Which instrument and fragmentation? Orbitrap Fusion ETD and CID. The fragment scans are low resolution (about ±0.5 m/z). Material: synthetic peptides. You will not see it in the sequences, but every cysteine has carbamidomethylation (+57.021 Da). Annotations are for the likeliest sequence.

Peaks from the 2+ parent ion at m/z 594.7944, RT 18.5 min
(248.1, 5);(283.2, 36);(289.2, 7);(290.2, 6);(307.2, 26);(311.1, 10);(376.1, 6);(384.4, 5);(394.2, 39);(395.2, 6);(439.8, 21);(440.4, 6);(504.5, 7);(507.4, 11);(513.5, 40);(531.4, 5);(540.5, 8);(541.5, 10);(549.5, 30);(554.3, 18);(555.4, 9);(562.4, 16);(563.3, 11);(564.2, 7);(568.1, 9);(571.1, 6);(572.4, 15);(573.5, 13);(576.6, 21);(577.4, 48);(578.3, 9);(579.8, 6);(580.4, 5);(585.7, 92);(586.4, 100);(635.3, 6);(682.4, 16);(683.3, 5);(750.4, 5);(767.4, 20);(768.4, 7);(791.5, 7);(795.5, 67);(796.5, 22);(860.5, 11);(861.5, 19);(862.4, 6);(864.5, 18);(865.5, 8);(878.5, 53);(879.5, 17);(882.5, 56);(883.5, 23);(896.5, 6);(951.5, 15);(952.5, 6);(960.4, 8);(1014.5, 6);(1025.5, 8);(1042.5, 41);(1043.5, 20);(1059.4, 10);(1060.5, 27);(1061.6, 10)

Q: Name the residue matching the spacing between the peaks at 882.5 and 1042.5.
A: Difference 160.0, in line with cysteine (C) with carbamidomethylation (residue mass 160.0).

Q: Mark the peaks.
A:
m/z 283.2: a2
m/z 289.2: y2-H2O
m/z 307.2: y2
m/z 311.1: b2
m/z 394.2: y3
m/z 395.2: y3 iso1
m/z 439.8: y7++
m/z 507.4: y4
m/z 513.5: y8++
m/z 554.3: b4
m/z 585.7: prec-H2O++
m/z 635.3: y5
m/z 682.4: b5
m/z 683.3: b5 iso1
m/z 767.4: a6
m/z 791.5: y6
m/z 795.5: b6
m/z 796.5: b6 iso1
m/z 860.5: y7-H2O
m/z 861.5: y7-NH3
m/z 862.4: y7-NH3 iso1
m/z 864.5: b7-H2O
m/z 865.5: b7-H2O iso1
m/z 878.5: y7
m/z 879.5: y7 iso1
m/z 882.5: b7
m/z 883.5: b7 iso1
m/z 1014.5: a8
m/z 1042.5: b8
m/z 1043.5: b8 iso1

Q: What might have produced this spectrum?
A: YFSRQLSCK, very strong

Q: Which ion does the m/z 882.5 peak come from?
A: m/z: 882.5 | Ion: b7 | Description: the first 7 residues (YFSRQLS), charge 1+

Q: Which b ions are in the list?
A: b2, b4, b5, b6, b7 and b8.

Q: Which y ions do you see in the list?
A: y2, y3, y4, y5, y6, y7 and y8.